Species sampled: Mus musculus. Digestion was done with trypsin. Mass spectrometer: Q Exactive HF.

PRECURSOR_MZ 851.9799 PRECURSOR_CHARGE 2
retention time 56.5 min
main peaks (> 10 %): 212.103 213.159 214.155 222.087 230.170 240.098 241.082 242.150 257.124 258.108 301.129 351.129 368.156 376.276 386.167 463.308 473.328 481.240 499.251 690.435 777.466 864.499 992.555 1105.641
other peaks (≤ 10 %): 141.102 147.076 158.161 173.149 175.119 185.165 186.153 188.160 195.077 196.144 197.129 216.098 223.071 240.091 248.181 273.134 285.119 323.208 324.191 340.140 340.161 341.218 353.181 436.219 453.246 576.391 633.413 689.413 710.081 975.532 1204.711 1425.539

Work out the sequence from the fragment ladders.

At charge 2+, a precursor m/z of 851.9799 gives a neutral mass of 1701.945 Da.

y series, C-terminal residue first, counted from water plus a proton (19.018):
y1 376.276: +357.258 = K(+229.16)
y2 463.308: +87.032 = S
y3 576.391: +113.083 = L/I
y4 633.413: +57.022 = G
y5 690.435: +57.022 = G
y6 777.466: +87.031 = S
y7 864.499: +87.033 = S
y8 992.555: +128.056 = Q
y9 1105.641: +113.086 = L/I
y10 1204.711: +99.070 = V
Remainder from the last y ion to MH+: 498.24 = residues left unassigned

b ions: N-terminus first, starting mass one proton (1.007):
b2 258.108: +257.101 = a gap, perhaps A + W, or C(+57.02) + P, or E + Q
b3 386.167: +128.059 = Q
b4 499.251: +113.084 = L/I

From these steps alone: [257.101 Da]QLVLQSSGGLSK(tmt). Read L as L or I.

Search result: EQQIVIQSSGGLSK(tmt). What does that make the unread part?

EQ weighs 257.101, for the gap of 257.101.
Total: 1701.946 Da calculated, 1701.945 Da from the precursor.

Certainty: 0.99
What each peak is: {"int IV-CO": 185.17, "int IV": 213.16, "int QI-CO": 214.16, "int QS": 216.10, "tag ion": 230.17, "b2-H2O": 240.10, "b2-NH3": 241.08, "int QI": 242.15, "int QQ": 257.12, "b2": 258.11, "int QIV": 341.22, "b3-H2O": 368.16, "y1": 376.28, "b3": 386.17, "y2": 463.31, "b4-H2O": 481.24, "b4": 499.25, "y3": 576.39, "y4": 633.41, "y5": 690.44, "y6": 777.47, "y7": 864.50, "y8-NH3": 975.53, "y8": 992.56, "y9": 1105.64, "y10": 1204.71}